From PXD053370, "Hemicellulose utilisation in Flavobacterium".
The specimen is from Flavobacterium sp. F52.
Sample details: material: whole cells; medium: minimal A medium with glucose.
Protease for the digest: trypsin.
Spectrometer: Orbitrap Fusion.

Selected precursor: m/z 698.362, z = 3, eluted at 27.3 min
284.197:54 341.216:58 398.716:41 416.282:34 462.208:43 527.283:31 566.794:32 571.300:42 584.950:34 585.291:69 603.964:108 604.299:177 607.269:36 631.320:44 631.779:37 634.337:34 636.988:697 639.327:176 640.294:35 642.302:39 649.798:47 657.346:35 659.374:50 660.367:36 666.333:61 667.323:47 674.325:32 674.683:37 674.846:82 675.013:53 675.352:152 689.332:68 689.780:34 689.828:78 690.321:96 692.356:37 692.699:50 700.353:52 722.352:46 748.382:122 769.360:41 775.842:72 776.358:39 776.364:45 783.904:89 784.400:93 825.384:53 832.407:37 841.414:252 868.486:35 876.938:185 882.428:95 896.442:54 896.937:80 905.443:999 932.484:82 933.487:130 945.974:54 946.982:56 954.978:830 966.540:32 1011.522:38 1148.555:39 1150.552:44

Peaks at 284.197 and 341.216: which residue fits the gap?
The gap comes to 57.019. The residue that fits is glycine (G), residue mass 57.021.

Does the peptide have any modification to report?
Modified: yes (deamidation on N6).

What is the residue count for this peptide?
It contains 21 residues.

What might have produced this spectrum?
{"AIVGAN(+0.98)AFAHSSGIHQDGVIK": "98%"}

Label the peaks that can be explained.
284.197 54 b3
341.216 58 b4
398.716 41 y7²⁺
416.282 34 y4
462.208 43 none
527.283 31 b6
566.794 32 none
571.300 42 none
584.950 34 none
585.291 69 none
603.964 108 y18³⁺
604.299 177 y18³⁺ iso1
607.269 36 none
631.320 44 none
631.779 37 none
634.337 34 none
636.988 697 y19³⁺
639.327 176 y12²⁺
640.294 35 none
642.302 39 none
649.798 47 none
657.346 35 none
659.374 50 y6
660.367 36 none
666.333 61 y13-NH3²⁺
667.323 47 none
674.325 32 none
674.683 37 y20³⁺
674.846 82 y13²⁺
675.013 53 y20³⁺ iso1
675.352 152 none
689.332 68 none
689.780 34 none
689.828 78 none
690.321 96 none
692.356 37 p-H2O³⁺
692.699 50 p-NH3³⁺
700.353 52 none
722.352 46 none
748.382 122 y14²⁺
769.360 41 none
775.842 72 none
776.358 39 none
776.364 45 none
783.904 89 y15²⁺
784.400 93 y15²⁺ iso1
825.384 53 none
832.407 37 y16-H2O²⁺
841.414 252 y16²⁺
868.486 35 none
876.938 185 y17²⁺
882.428 95 none
896.442 54 y18-H2O²⁺
896.937 80 y18-NH3²⁺
905.443 999 y18²⁺
932.484 82 none
933.487 130 none
945.974 54 y19-H2O²⁺
946.982 56 none
954.978 830 y19²⁺
966.540 32 y9
1011.522 38 y20²⁺
1148.555 39 none
1150.552 44 none